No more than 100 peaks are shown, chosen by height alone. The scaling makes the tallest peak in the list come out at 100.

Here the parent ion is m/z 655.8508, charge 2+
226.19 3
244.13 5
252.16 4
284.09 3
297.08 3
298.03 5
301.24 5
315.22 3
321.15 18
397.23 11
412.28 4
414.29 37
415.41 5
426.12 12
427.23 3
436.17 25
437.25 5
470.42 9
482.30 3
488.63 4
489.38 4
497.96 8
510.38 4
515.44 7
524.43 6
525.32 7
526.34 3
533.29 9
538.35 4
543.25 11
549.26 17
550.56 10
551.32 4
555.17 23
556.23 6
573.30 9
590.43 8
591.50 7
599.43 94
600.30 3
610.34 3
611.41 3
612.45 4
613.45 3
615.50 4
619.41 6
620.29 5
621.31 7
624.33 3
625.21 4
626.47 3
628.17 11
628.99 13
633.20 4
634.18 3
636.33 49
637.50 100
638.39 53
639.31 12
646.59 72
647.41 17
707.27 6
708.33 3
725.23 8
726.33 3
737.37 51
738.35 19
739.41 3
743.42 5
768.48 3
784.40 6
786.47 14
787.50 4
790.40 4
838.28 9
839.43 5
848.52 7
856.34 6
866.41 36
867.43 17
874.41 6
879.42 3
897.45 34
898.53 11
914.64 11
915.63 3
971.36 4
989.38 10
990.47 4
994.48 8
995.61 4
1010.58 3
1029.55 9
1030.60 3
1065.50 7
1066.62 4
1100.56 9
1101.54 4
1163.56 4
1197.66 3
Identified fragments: 244.13 -> y2, 301.24 -> y3, 414.29 -> y4, 786.47 -> y8, 914.64 -> y9, 1029.55 -> y10, 1100.56 -> y11, 1197.66 -> y12, 599.43 -> y12++, 397.23 -> b4, 525.32 -> b5, 897.45 -> b9, 1010.58 -> b10, 226.19 -> y2-H2O, 768.48 -> y8-H2O, 590.43 -> y12-H2O++, 636.33 -> b6-H2O, 879.42 -> b9-H2O, 646.59 -> p-H2O++, 415.41 -> y4 isotope, 526.34 -> b5 isotope, 787.50 -> y8 isotope, 898.53 -> b9 isotope, 915.63 -> y9 isotope, 1030.60 -> y10 isotope, 1101.54 -> y11 isotope
Top hit: IPADKEGADIGPK
Chance of being right: 99%
Modifications: none
Molecular formula: C57H95N15O20
Bond coverage: 8 of 12
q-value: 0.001
Order not shown by the fragments: E6-D9, P12-K13

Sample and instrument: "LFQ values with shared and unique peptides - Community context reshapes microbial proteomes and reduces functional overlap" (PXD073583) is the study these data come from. Recorded for this sample: medium: YCFA medium. The proteins had been digested by trypsin. The fragments were produced by CID. Fragment tolerance: 0.5 m/z.